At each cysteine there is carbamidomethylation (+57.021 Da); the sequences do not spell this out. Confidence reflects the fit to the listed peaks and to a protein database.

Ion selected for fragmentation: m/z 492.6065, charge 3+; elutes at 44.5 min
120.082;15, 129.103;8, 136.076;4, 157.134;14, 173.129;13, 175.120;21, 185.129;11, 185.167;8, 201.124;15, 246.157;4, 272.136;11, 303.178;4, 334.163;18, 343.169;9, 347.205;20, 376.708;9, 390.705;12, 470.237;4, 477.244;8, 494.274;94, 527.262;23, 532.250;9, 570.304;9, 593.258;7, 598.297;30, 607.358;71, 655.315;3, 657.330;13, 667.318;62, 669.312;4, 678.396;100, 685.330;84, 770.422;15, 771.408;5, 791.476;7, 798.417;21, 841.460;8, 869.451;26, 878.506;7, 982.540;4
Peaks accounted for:
175.120 y1+
246.157 y2+
347.205 y3+
494.274 y4+
607.358 y5+
678.396 y6+
791.476 y7+
878.506 y8+
272.136 b2+
470.237 b4+
527.262 b5+
598.297 b6+
685.330 b7+
343.169 b7++
798.417 b8+
869.451 b9+
982.540 b10+
477.244 y4-NH3+
667.318 b7-H2O+
334.163 b7-H2O++
390.705 b8-H2O++
570.304 a6+
657.330 a7+
770.422 a8+
841.460 a9+
157.134 int IA-CO
173.129 int SI-CO
185.129 int IA
201.124 int SI
120.082 imm F
Peptide: RDPTGASIALFTAR (firm, 99%)
PTMs: none; Molecular formula: C64H106N20O20; Monoisotopic mass: 1474.7892 Da; Bond coverage: 11 of 13; Protein match: Tyrosine-protein phosphatase non-receptor type 9 (PTPN9, P43378); Protein's organism: Homo sapiens; Measured neutral mass: 1474.798 Da; Order taken from the database: R1-D2, P3-T4

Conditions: The sample was obtained from Homo sapiens. Fragmentation = HCD.